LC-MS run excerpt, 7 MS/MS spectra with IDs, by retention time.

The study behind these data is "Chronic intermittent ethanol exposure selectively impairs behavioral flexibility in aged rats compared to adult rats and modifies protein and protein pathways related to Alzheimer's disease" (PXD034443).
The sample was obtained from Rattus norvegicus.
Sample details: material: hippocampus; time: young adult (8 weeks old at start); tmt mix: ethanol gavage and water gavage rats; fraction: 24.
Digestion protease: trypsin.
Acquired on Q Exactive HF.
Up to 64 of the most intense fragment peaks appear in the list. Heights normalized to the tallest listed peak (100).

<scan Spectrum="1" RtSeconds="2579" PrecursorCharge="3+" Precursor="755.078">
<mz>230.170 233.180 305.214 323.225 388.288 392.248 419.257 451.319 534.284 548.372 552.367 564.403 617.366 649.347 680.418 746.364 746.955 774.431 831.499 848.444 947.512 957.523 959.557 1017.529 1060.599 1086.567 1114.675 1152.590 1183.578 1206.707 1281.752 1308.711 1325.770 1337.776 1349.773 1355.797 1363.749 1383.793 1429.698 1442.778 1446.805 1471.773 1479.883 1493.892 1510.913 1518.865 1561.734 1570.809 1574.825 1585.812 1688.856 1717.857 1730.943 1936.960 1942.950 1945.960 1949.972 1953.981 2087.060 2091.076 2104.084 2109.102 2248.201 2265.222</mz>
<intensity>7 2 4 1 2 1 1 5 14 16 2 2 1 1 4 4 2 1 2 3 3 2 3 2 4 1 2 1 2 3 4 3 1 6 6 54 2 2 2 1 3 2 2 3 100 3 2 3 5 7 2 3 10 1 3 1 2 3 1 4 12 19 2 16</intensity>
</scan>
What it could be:
* [+304.2071]-NDPDK[+304.2071]EYNMPK[+304.2071] 0.90
Molecular formula: C81[13C]21H162N18[15N]6O30S | Matched intensity: 11% | Bonds covered: 5 of 10 | Taxon: Rattus norvegicus
Annotated peaks: 548.372 is y2, 534.284 is b2, 451.319 is y1, 746.364 is b4, 305.214 is cleaved tag, 419.257 is b1
Another precursor seems to contribute: [+304.2071]-SQEAQVLK[+304.2071]/2 at m/z 755.96, with 564.403 is y2, 649.347 is b3, 848.444 is b5, 947.512 is b6, 1060.599 is b7

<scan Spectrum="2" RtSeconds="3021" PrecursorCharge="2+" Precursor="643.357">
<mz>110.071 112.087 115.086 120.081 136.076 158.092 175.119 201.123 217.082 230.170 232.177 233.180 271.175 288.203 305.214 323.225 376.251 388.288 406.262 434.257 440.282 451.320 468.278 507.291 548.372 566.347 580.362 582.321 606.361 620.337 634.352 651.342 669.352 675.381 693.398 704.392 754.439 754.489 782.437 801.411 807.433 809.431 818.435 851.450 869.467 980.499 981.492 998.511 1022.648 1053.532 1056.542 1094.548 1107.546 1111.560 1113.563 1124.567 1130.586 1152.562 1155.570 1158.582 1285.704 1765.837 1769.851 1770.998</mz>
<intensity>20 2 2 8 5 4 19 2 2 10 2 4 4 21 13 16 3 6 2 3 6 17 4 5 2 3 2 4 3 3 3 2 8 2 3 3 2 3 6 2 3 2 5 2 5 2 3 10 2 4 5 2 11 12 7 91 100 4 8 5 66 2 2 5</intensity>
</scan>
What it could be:
* [+304.2071]-YNSLSELR 0.99
Molecular formula: C50[13C]7H93N13[15N]2O18 | Matched intensity: 34% | Bonds covered: 7 of 7 | Taxon: Rattus norvegicus
Annotated peaks: 1285.704 is parent, 288.203 is y2, 175.119 is y1, 305.214 is cleaved tag, 998.511 is b6, 669.352 is b3, 440.282 is a1, 782.437 is b4, 818.435 is y7, 136.076 is imm Y, 869.467 is b5, 468.278 is b1, 158.092 is y1-NH3, 271.175 is y2-NH3, 582.321 is b2, 981.492 is b6-NH3, 634.352 is parent-H2O++, 704.392 is y6, 980.499 is b6-H2O, 851.450 is b5-H2O, 801.411 is y7-NH3, 112.087 is imm R-NH3, 754.439 is a4, 651.342 is b3-H2O

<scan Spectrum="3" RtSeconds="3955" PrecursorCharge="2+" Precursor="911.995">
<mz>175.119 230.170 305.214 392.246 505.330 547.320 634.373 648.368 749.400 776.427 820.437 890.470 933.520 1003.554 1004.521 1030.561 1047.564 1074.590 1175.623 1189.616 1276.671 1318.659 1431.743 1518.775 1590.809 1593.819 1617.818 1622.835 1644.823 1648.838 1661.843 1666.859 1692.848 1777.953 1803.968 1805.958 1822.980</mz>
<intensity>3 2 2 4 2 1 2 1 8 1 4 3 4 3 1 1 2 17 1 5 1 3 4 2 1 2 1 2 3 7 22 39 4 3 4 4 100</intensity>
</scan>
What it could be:
* [+304.2071]-SLEDALNQTATVTR 0.99
Molecular formula: C70[13C]7H132N20[15N]2O28 | Matched intensity: 64% | Bonds covered: 10 of 13 | Taxon: Rattus norvegicus
Annotated peaks: 1822.980 is parent, 1074.590 is y10, 749.400 is b4, 1189.616 is y11, 933.520 is b6, 820.437 is b5, 1431.743 is y13, 392.246 is b1, 1318.659 is y12, 175.119 is y1, 890.470 is y8, 1003.554 is y9, 634.373 is b3, 1047.564 is b7, 505.330 is b2, 305.214 is cleaved tag, 1276.671 is b9, 648.368 is y6, 776.427 is y7, 1175.623 is b8, 547.320 is y5

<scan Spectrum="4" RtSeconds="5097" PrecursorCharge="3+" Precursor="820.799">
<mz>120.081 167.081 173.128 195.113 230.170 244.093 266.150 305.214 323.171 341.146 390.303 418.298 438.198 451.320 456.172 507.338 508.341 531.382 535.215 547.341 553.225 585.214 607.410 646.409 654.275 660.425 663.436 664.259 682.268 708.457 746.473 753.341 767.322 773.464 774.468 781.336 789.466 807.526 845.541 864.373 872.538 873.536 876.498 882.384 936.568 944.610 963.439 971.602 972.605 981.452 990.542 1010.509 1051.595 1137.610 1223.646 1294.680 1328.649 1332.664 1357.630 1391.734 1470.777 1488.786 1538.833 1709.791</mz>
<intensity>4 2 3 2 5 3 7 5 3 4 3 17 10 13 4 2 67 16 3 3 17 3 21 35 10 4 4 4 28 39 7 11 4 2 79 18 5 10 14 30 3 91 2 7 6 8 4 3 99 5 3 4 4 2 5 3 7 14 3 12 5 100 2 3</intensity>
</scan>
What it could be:
* [+304.2071]-LLDQVVPPAGDDEVTVGK[+304.2071] 0.99
Molecular formula: C97[13C]14H184N22[15N]4O35 | Matched intensity: 78% | Bonds covered: 16 of 17
Annotated peaks: 1488.786 is y12, 972.605 is b6, 873.536 is b5, 774.468 is b4, 508.341 is y2, 708.457 is y4, 646.409 is b3, 607.410 is y3, 418.298 is b1, 553.225 is PPAGDD internal, 531.382 is b2, 845.541 is a5, 451.320 is y1, 1391.734 is y11, 807.526 is y5, 438.198 is PPAGD internal, 944.610 is a6, 266.150 is PPA internal, 746.473 is a4, 936.568 is y6, 1470.777 is y12-H2O, 305.214 is cleaved tag, 1223.646 is y9, 456.172 is PAGDD internal, 1051.595 is y7, 341.146 is PAGD internal, 585.214 is PAGDDE internal, 390.303 is a1, 1294.680 is y10, 323.171 is PPAG internal, 244.093 is DQ internal, 195.113 is PP internal

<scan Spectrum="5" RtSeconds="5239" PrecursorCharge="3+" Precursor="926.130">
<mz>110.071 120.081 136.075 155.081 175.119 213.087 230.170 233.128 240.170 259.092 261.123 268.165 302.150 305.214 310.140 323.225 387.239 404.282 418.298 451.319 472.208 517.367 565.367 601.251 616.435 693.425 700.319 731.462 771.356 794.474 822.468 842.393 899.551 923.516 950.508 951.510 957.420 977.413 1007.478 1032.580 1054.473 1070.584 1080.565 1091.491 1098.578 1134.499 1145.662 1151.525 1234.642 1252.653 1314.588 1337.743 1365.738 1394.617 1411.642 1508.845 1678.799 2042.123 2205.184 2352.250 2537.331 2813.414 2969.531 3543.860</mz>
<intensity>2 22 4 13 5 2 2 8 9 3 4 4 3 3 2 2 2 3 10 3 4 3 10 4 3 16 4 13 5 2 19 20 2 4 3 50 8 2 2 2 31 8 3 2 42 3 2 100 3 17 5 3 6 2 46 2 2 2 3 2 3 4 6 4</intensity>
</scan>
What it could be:
* [+304.2071]-LFQEEFPGIPYPPDAAVEC[+57.0215]HR 0.99
Molecular formula: C121[13C]7H187N29[15N]2O36S | Matched intensity: 86% | Bonds covered: 18 of 20 | Taxon: Rattus norvegicus
Annotated peaks: 1151.525 is y10, 951.510 is b5, 1411.642 is y12, 1098.578 is b6, 1054.473 is y9, 120.081 is imm F, 842.393 is y7, 822.468 is b4, 1252.653 is b8, 693.425 is b3, 155.081 is PG internal, 565.367 is b2, 418.298 is b1, 233.128 is PY-CO internal, 1070.584 is a6, 957.420 is y8, 1365.738 is b9, 1314.588 is y11, 175.119 is y1, 771.356 is y6, 261.123 is PY internal, 923.516 is a5, 136.075 is imm Y, 700.319 is y5, 268.165 is PGI internal, 472.208 is y3, 601.251 is y4, 302.150 is FPG internal, 1337.743 is a9, 1134.499 is y10-NH3, 1080.565 is b6-H2O, 1234.642 is b8-H2O, 259.092 is EE internal, 305.214 is cleaved tag, 1678.799 is y15, 1394.617 is y12-NH3, 310.140 is PPD internal, 110.071 is imm H, 794.474 is a4, 213.087 is PD internal

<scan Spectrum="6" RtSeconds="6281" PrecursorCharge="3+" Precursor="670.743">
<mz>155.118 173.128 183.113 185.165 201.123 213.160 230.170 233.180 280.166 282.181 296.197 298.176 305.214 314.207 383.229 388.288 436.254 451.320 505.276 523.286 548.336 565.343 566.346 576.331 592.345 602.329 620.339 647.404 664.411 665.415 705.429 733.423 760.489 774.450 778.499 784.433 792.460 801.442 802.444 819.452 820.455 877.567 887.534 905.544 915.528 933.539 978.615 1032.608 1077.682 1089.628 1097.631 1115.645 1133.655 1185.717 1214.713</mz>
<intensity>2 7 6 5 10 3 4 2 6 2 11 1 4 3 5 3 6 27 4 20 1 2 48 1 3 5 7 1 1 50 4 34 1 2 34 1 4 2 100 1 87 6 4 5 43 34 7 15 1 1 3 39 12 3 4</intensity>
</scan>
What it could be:
* [+304.2071]-MSPLSIVTVLVDK[+304.2071] 0.99
Molecular formula: C79[13C]14H162N16[15N]4O25S | Matched intensity: 95% | Bonds covered: 12 of 12 | Taxon: Rattus norvegicus
Annotated peaks: 802.444 is b5-H2O, 820.455 is b5, 665.415 is y3, 566.346 is y2, 915.528 is b6-H2O, 1115.645 is b8-H2O, 778.499 is y4, 933.539 is b6, 733.423 is b4, 451.320 is y1, 523.286 is b2, 1032.608 is b7, 1133.655 is b8, 296.197 is LSI-H2O internal, 201.123 is LS internal, 978.615 is y6, 620.339 is b3, 173.128 is LS-CO internal, 280.166 is SPL-H2O internal, 877.567 is y5, 436.254 is b1, 183.113 is LS-H2O internal, 185.165 is IV-CO internal, 602.329 is b3-H2O, 905.544 is a6, 1214.713 is b9-H2O, 705.429 is a4, 305.214 is cleaved tag, 792.460 is a5, 505.276 is b2-H2O, 592.345 is a3, 213.160 is IV internal, 314.207 is LSI internal, 1077.682 is y7, 647.404 is y3-H2O, 298.176 is SPL internal, 760.489 is y4-H2O, 548.336 is y2-H2O

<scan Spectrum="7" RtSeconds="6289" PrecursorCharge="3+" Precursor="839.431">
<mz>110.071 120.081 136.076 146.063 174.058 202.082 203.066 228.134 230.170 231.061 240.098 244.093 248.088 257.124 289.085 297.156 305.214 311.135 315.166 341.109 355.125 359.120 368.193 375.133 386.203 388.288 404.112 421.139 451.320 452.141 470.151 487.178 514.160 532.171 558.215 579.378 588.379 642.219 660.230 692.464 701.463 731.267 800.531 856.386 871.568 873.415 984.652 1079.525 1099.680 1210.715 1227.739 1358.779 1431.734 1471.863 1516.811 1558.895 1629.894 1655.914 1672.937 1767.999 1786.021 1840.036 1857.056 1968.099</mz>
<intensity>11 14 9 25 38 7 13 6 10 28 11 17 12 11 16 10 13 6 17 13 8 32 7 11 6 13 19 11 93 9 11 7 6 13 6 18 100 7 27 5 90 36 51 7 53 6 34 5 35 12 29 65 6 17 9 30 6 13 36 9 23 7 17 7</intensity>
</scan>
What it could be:
* [+42.0106]-MDDQQALNSIMQDLAVLHK[+304.2071] 0.99
Molecular formula: C101[13C]7H179N27[15N]2O35S2 | Matched intensity: 85% | Bonds covered: 18 of 18 | Taxon: Rattus norvegicus
Annotated peaks: 588.379 is y2, 451.320 is y1, 701.463 is y3, 1358.779 is y9, 871.568 is y5, 800.531 is y4, 174.058 is b1, 731.267 is b6, 1672.937 is y12, 1099.680 is y7, 984.652 is y6, 359.120 is DDQ internal, 1558.895 is y11, 1227.739 is y8, 231.061 is DD internal, 660.230 is b5, 146.063 is a1, 1786.021 is y13, 404.112 is b3, 244.093 is DQ internal, 1471.863 is y10, 1857.056 is y14, 315.166 is LNS internal, 289.085 is b2, 305.214 is cleaved tag, 1655.914 is y12-NH3, 203.066 is DD-CO internal, 532.171 is b4, 1210.715 is y8-NH3, 110.071 is imm H, 257.124 is QQ internal, 375.133 is MQD internal, 297.156 is LNS-H2O internal, 1767.999 is y13-H2O, 1968.099 is y15-NH3, 487.178 is DDQQ internal, 202.082 is NS internal, 1840.036 is y14-NH3, 642.219 is b5-H2O, 514.160 is b4-H2O, 386.203 is ALNS internal, 228.134 is LN internal